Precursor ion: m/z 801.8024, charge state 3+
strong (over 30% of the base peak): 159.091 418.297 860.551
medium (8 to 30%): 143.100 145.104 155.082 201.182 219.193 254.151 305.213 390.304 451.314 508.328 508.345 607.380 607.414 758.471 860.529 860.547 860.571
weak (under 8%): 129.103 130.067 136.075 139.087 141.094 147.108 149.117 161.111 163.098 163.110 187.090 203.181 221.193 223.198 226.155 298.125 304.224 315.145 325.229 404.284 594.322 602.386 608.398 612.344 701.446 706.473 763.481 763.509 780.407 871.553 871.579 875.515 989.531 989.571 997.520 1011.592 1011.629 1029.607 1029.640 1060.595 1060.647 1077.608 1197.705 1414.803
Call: (itraq8)-IPSVGLGTWQAEPGVVGK(itraq8) (99%)
PTMs: an iTRAQ 8-plex tag on the N-terminus and an iTRAQ 8-plex tag on K18; Chemical formula: C96[13C]14H179N27[15N]2O30; Theoretical neutral mass: 2402.3783 Da; Precursor error: +2.9 ppm; Bond coverage: 14 of 17; Stretches of unproven order: P2-S3, G7-T8, W9-Q10
Annotation:
ion	m/z
y1+ +K(itraq8)	451.314
y2+ +G	508.345
y3+ +V	607.414
y4+ +V	706.473
y5+ +G	763.509
y6+ +P	860.551
y8+ +AE	1060.647
b1+ +(itraq8)-I	418.297
b3+ +PS	602.386
b4+ +V	701.446
b5+ +G	758.471
b6+ +L	871.553
b8+ +GT	1029.640
b11+ +WQA	1414.803
b8-H2O+	1011.629
b9-H2O+	1197.705
a1+	390.304
int PG	155.082
int PGV	254.151
int WQ	315.145
immonium W	159.091
intact tag	305.213

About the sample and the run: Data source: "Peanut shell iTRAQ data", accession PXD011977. The sample originates from Arachis hypogaea. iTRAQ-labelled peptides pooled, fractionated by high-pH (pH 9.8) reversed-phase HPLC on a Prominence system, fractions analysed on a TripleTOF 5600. Recorded for this sample: run type: fraction series; material: shell; extract: high-pH reversed-phase peptide fraction; itraq channels: mixed treatment conditions. Digestion was done with trypsin. Instrument used: TripleTOF 5600.